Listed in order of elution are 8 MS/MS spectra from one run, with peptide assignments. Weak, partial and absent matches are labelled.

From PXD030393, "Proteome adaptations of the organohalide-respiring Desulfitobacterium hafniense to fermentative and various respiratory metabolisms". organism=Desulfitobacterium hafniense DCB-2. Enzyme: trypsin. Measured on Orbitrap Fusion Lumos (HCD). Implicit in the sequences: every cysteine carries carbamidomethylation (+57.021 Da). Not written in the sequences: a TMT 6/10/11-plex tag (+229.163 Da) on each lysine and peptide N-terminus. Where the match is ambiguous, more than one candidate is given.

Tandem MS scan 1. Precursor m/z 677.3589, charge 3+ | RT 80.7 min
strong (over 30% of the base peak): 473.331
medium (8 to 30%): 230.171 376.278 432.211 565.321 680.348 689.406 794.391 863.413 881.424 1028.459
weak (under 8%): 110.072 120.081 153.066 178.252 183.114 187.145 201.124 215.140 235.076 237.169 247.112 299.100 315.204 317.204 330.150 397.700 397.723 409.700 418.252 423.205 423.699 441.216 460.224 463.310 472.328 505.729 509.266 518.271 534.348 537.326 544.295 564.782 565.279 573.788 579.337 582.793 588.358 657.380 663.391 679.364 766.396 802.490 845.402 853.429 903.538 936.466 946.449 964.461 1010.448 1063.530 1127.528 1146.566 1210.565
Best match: STFN[Deamidated]NSM[Oxidation]VTITDPK, probability 0.70; STFNN[Deamidated]SM[Oxidation]VTITDPK, probability 0.30
The site of the modification is ambiguous.
From protein: Small ribosomal subunit protein uS11 (rpsK, B8G1Z2)
Species: Desulfitobacterium hafniense
Peak annotations (top candidate):
  376.278 y1
  473.331 y2
  237.169 y2²⁺
  588.358 y3
  689.406 y4
  802.490 y5
  903.538 y6
  317.204 b1
  418.252 b2
  565.321 b3
  680.348 b4
  794.391 b5
  881.424 b6
  1028.459 b7
  1127.528 b8
  863.413 b6-H2O
  964.461 b7-CH4SO
  1010.448 b7-H2O
  1063.530 b8-CH4SO
  1210.565 b9-H2O
  537.326 a3
  766.396 a5
  853.429 a6
  183.114 VT-H2O internal
  187.145 TI-CO internal
  201.124 VT internal
  215.140 TI internal
  235.076 SM[Oxidation] internal
  247.112 M[Oxidation]V internal
  120.081 imm. F
  230.171 cleaved tag

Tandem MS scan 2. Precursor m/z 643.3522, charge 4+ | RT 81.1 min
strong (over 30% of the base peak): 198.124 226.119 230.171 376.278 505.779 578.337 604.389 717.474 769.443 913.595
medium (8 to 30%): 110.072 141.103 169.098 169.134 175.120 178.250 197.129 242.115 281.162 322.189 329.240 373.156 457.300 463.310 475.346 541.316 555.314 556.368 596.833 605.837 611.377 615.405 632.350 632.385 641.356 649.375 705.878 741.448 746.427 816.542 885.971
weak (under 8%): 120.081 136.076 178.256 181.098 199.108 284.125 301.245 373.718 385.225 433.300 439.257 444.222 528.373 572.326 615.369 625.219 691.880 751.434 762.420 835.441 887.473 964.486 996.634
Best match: LTTSHP[Oxidation]QVTAELVSDPADSK, probability 0.75
Peak annotations:
  376.278 y1
  463.310 y2
  578.337 y3
  649.375 y4
  746.427 y5
  373.718 y5²⁺
  632.385 b4
  769.443 b5
  385.225 b5²⁺
  505.779 b7²⁺
  555.314 b8²⁺
  605.837 b9²⁺
  641.356 b10²⁺
  705.878 b11²⁺
  762.420 b12²⁺
  281.162 y3-NH3²⁺
  632.350 y4-NH3
  751.434 b5-H2O
  596.833 b9-H2O²⁺
  604.389 a4
  741.448 a5
  284.125 DPA internal
  110.072 imm. H
  230.171 cleaved tag

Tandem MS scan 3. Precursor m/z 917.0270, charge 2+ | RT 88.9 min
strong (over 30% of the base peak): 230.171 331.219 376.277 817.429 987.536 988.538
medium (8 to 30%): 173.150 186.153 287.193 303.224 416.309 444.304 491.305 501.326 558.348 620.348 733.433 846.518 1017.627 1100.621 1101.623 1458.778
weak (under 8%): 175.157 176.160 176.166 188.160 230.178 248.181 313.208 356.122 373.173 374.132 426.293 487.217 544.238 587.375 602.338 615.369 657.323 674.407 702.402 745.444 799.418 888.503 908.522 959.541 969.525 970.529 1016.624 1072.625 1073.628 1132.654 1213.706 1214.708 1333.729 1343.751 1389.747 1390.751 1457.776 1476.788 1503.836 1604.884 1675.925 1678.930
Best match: TLGGGSDVAIIEDK, probability 0.99
Formula: C74[13C]8H139N17[15N]2O27
Cleavages seen: 12 of 13
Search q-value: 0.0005
From protein: FAD linked oxidase domain protein (Dhaf_4383, B8FVI6)
Species: Desulfitobacterium hafniense
Peak annotations:
  376.277 y1
  491.305 y2
  620.348 y3
  733.433 y4
  846.518 y5
  1016.624 y7
  1389.747 y12
  331.219 b1
  444.304 b2
  501.326 b3
  558.348 b4
  615.369 b5
  702.402 b6
  817.429 b7
  987.536 b9
  1100.621 b10
  1213.706 b11
  1457.776 b13
  602.338 y3-H2O
  426.293 b2-H2O
  799.418 b7-H2O
  969.525 b9-H2O
  303.224 a1
  416.309 a2
  587.375 a5
  674.407 a6
  959.541 a9
  1072.625 a10
  373.173 SDVA internal
  230.171 cleaved tag
  970.529 b9-H2O iso1
  988.538 b9 iso1

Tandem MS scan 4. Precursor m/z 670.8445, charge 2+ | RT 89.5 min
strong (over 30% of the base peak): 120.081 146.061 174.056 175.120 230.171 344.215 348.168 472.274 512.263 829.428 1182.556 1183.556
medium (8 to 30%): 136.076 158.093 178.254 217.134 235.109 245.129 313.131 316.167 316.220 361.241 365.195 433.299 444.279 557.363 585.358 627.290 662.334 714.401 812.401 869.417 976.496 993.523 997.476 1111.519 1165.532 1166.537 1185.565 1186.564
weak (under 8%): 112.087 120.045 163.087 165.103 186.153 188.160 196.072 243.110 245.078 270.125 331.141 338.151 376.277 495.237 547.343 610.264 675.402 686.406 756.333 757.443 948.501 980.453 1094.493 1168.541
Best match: NQLEDFW[Trp->Kynurenin]R, probability 0.90
Formula: C57[13C]4H90N15[15N]O18
Cleavages seen: 7 of 7
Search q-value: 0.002
From protein: Threonine--tRNA ligase (thrS, B8FZH0)
Species: Desulfitobacterium hafniense
Peak annotations:
  175.120 y1
  365.195 y2
  512.263 y3
  627.290 y4
  756.333 y5
  869.417 y6
  997.476 y7
  344.215 b1
  472.274 b2
  585.358 b3
  714.401 b4
  829.428 b5
  976.496 b6
  158.093 y1-NH3
  348.168 y2-NH3
  495.237 y3-NH3
  610.264 y4-NH3
  980.453 y7-NH3
  812.401 b5-NH3
  316.220 a1
  444.279 a2
  557.363 a3
  686.406 a4
  948.501 a6
  662.334 p-NH3²⁺
  245.078 ED internal
  338.151 FW[Trp->Kynurenin] internal
  112.087 imm. R-NH3
  120.081 imm. F
  230.171 cleaved tag

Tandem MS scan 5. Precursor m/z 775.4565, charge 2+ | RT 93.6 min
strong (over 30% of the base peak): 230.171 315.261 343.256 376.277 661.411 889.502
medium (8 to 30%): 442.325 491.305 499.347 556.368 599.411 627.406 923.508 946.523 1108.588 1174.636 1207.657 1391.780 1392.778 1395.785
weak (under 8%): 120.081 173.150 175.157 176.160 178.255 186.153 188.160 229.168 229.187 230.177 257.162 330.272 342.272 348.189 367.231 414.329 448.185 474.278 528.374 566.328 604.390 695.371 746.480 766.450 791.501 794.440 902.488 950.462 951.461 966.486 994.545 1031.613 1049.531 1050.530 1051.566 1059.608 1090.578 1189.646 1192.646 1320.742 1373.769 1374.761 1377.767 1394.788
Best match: IVGGAFDGIDK, probability 0.99
Formula: C65[13C]8H118N14[15N]2O20
Cleavages seen: 9 of 10
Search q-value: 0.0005
From protein: ATP-dependent Clp protease ATP-binding subunit ClpX (clpX, B8FVI0)
Species: Desulfitobacterium hafniense
Peak annotations:
  376.277 y1
  491.305 y2
  604.390 y3
  661.411 y4
  923.508 y6
  994.545 y7
  1051.566 y8
  1108.588 y9
  1207.657 y10
  343.256 b1
  442.325 b2
  499.347 b3
  556.368 b4
  627.406 b5
  889.502 b7
  946.523 b8
  1059.608 b9
  1174.636 b10
  474.278 y2-NH3
  1090.578 y9-H2O
  1189.646 y10-H2O
  315.261 a1
  414.329 a2
  528.374 a4
  599.411 a5
  1031.613 a9
  766.450 p-H2O²⁺
  120.081 imm. F
  230.171 cleaved tag

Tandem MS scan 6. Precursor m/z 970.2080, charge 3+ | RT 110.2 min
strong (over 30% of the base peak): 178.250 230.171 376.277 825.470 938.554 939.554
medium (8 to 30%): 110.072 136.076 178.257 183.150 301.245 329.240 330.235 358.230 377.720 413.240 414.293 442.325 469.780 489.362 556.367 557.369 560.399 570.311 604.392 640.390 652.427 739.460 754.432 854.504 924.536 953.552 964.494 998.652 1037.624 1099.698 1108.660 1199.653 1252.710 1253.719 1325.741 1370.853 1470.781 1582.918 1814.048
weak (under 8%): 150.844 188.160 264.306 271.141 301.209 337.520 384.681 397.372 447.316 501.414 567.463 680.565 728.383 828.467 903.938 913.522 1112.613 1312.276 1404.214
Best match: ALPENAIVATDIGNVSSTANSYLK as its M+2 isotope, probability 0.98
Formula: C122[13C]8H214N30[15N]2O42
Cleavages seen: 15 of 23
Peak annotations:
  376.277 y1
  489.362 y2
  652.427 y3
  739.460 y4
  924.536 y6
  1112.613 y8
  1199.653 y9
  301.209 b1
  414.293 b2
  640.390 b4
  754.432 b5
  825.470 b6
  938.554 b7
  1037.624 b8
  1108.660 b9
  271.141 GNV internal
  136.076 imm. Y
  230.171 cleaved tag
  939.554 b7 iso1

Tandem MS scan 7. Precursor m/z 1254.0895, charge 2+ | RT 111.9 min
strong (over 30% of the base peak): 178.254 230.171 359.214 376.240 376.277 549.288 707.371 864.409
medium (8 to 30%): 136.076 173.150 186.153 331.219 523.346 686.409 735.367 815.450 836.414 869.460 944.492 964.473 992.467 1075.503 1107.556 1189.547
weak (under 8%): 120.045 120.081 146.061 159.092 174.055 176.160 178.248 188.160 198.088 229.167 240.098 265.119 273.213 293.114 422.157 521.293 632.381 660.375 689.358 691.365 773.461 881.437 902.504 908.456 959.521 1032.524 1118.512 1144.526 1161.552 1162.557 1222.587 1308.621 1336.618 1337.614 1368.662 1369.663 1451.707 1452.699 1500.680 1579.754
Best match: EW[Trp->Kynurenin]WEQM[Oxidation]NFYEEYFK, probability 0.90
Formula: C113[13C]8H161N21[15N]2O33S
Cleavages seen: 12 of 13
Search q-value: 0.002
From protein: Peptidoglycan-binding LysM (Dhaf_2242, B8FSR2)
Species: Desulfitobacterium hafniense
Peak annotations:
  376.277 y1
  523.346 y2
  686.409 y3
  815.450 y4
  944.492 y5
  1107.556 y6
  1368.662 y8
  359.214 b1
  549.288 b2
  735.367 b3
  864.409 b4
  992.467 b5
  1451.707 y9-CH4SO
  1579.754 y10-CH4SO
  1075.503 b6-CH4SO
  1189.547 b7-CH4SO
  1336.618 b8-CH4SO
  331.219 a1
  521.293 a2
  707.371 a3
  836.414 a4
  964.473 a5
  265.119 YE-CO internal
  293.114 YE internal
  422.157 YEE internal
  120.081 imm. F
  136.076 imm. Y
  159.092 imm. W
  230.171 cleaved tag
  1337.614 b8-CH4SO iso1
  1369.663 y8 iso1
  1452.699 y9-CH4SO iso1

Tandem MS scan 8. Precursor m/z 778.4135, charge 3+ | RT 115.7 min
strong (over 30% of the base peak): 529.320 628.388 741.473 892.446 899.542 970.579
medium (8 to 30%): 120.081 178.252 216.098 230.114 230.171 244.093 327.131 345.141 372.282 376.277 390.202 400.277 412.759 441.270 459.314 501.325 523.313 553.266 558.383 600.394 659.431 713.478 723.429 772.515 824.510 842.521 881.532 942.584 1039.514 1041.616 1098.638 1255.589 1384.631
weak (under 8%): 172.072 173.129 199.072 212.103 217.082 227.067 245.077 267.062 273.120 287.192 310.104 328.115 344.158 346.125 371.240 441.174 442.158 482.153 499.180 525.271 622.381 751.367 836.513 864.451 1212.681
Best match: CYPELFTDELITVM[Oxidation]K, probability 0.99
Formula: C100[13C]8H171N19[15N]2O31S2
Cleavages seen: 11 of 14
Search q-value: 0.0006
From protein: Ribosomal protein uS12 methylthiotransferase RimO (rimO, Q24W37)
Species: Desulfitobacterium hafniense
Peak annotations:
  376.277 y1
  523.313 y2
  622.381 y3
  723.429 y4
  836.513 y5
  390.202 b1
  553.266 b2
  892.446 b5
  1039.514 b6
  1255.589 b8
  1384.631 b9
  459.314 y2-CH4SO
  558.383 y3-CH4SO
  659.431 y4-CH4SO
  772.515 y5-CH4SO
  525.271 a2
  864.451 a5
  120.081 imm. F
  230.171 cleaved tag